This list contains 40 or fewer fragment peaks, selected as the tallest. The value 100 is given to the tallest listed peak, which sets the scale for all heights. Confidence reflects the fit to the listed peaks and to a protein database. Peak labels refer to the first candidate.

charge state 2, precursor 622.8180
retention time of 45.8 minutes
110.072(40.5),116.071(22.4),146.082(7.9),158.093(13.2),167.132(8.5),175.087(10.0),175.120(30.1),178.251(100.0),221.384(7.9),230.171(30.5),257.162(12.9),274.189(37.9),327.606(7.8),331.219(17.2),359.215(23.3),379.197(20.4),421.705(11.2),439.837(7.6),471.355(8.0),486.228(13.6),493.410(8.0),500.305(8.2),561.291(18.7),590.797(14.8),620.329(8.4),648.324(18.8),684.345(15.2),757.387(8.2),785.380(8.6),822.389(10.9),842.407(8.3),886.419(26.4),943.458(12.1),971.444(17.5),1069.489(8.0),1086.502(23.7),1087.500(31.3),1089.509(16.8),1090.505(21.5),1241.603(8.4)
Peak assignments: imm. H = 110.072 | y2 = 274.189 | cleaved tag = 230.171 | y1 = 175.120 | y7 = 886.419 | b1 = 359.215 | b3 = 648.324 | b2 = 561.291 | b6 = 971.444 | a1 = 331.219 | y6 = 684.345 | b6^2 = 486.228 | y1-NH3 = 158.093 | y2-NH3 = 257.162 | a6 = 943.458 | b5^2 = 421.705 | b4 = 785.380 | a3 = 620.329 | b5 = 842.407 | a4 = 757.387
Candidates: {"(tmt)-EW(ox)SHGEVR": "strong"}
Precursor error: +5.3 ppm
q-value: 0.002
Source protein: DNA-directed RNA polymerase subunit beta' (rpoC, Q250N9)
Species: Desulfitobacterium hafniense
Observed mass: 1243.621 Da

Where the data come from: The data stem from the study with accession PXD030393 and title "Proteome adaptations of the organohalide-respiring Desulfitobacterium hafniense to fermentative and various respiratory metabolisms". Taxonomy: Desulfitobacterium hafniense DCB-2. enzyme=trypsin. Instrument = Orbitrap Fusion Lumos; fragmentation = HCD.